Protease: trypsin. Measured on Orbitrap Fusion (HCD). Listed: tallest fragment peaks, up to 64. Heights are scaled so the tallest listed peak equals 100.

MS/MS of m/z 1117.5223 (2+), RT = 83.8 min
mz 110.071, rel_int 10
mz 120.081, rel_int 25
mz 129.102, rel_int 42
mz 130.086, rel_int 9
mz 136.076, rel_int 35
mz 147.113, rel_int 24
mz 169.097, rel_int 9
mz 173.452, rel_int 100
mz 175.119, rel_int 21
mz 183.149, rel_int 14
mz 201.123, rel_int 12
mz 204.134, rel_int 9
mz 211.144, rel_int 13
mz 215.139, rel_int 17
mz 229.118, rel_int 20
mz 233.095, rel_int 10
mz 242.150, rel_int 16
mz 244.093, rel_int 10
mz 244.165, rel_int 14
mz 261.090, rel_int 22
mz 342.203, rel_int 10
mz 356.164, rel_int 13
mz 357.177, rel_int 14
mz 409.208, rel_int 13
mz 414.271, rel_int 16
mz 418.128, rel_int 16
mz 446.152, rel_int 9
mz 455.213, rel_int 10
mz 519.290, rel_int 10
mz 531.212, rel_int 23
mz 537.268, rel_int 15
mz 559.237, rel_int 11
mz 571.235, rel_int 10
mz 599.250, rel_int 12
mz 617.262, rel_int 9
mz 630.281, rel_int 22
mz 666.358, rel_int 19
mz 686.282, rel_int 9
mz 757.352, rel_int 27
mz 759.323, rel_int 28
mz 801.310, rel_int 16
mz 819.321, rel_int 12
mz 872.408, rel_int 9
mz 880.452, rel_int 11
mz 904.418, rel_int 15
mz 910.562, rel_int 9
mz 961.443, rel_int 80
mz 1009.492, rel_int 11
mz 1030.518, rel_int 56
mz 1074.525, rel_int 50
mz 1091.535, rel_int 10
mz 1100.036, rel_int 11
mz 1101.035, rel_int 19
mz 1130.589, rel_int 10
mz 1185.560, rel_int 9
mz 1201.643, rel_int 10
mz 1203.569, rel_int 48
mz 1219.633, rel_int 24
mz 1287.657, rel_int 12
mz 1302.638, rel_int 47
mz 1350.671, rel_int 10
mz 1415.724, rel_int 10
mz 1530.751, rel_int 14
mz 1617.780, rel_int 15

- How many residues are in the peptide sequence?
  The peptide has 19 residues.

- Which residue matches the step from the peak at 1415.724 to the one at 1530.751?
  The peaks are 115.027 apart, matching aspartate (D) with residue mass 115.027.

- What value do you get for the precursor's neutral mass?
  Computed: 2233.030 Da. Method: (m/z − 1.00728) × 2.

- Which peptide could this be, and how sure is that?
  EMLDQSDIVELGFGYQFDK
Certainty: 0.99
Competing matches: none

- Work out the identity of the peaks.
  imm F	120.081
y1-18	129.102
y1-17	130.086
imm Y	136.076
y1	147.113
int LD-28	201.123
int LD	229.118
a2	233.095
int DQ	244.093
b2	261.090
int IVE	342.203
b3-18	356.164
int LDQ	357.177
y3	409.208
int DQSD	446.152
y4	537.268
b5-18	599.250
b5	617.262
b6-18	686.282
y6	757.352
b7-18	801.310
b7	819.321
y7	904.418
y8	961.443
y9	1074.525
y10-18	1185.560
y10	1203.569
y11	1302.638
y12	1415.724
y13	1530.751
y14	1617.780

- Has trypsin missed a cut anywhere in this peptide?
  None present.

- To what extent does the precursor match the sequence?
  +2.3 ppm, based on a calculated m/z of 1117.5197.